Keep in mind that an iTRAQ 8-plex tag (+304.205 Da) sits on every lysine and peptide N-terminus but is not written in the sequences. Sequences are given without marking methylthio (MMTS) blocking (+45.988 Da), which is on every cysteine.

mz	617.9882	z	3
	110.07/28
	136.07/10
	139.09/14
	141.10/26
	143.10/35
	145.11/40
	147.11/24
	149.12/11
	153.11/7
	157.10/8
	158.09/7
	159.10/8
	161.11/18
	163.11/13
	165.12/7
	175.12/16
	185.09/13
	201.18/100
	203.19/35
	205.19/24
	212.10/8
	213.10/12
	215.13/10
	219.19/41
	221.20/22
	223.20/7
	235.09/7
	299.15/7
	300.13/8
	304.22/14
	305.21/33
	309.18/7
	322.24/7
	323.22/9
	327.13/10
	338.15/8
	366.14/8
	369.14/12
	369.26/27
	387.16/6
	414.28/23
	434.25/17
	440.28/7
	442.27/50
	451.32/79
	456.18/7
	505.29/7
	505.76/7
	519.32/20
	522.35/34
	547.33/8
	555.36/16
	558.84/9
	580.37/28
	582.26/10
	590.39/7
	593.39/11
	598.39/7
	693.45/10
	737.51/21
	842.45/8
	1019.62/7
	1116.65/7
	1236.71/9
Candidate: HLPDNECIEK
Conf.: very strong
Runners-up: nothing close
PTMs: only the fixed ones
Formula: C65[13C]14H130N20[15N]2O24S2
Mass error: -2.8 ppm
Backbone bonds with an ion: 6 of 9
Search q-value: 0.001
Protein's organism: Homo sapiens
Stretches of unproven order: P3-E6
Ion assignments:
y1 451.32
b1 442.27
cleaved tag 305.21
y2 580.37
immonium H 110.07
a1 414.28
b2 555.36
y3 693.45
int. PDN 327.13
y4 842.45
b6(2+) 505.76

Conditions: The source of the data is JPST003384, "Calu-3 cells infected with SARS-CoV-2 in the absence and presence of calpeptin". This one is from Homo sapiens. Recorded for this sample: strain: Calu-3; material: cells. The peptides come from proteins digested with trypsin. The instrument was TripleTOF 5600.